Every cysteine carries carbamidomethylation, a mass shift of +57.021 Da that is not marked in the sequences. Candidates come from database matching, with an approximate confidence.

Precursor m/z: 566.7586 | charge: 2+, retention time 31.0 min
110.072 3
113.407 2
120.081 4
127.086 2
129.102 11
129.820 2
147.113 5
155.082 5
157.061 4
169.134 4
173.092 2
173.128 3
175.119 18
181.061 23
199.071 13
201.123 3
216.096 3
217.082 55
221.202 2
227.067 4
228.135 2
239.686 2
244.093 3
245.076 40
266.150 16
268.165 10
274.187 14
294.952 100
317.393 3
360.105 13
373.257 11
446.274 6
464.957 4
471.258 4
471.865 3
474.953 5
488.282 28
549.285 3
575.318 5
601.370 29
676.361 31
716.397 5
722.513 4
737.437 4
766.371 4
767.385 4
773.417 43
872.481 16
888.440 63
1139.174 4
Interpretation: DEDGDLDVVR - 0.99
PTMs: none
Protein match: Methyltransferase-like protein 22 (METTL22, Q9BUU2)
Residues: 117-126
Order taken from the database: D1-E2
Peak identities:
175.119  y1
274.187  y2
373.257  y3
488.282  y4
601.370  y5
716.397  y6
773.417  y7
888.440  y8
245.076  b2
360.105  b3
471.258  y4-NH3
227.067  b2-H2O
217.082  a2

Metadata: Sampled organism(s): Homo sapiens. Fragmentation type: HCD.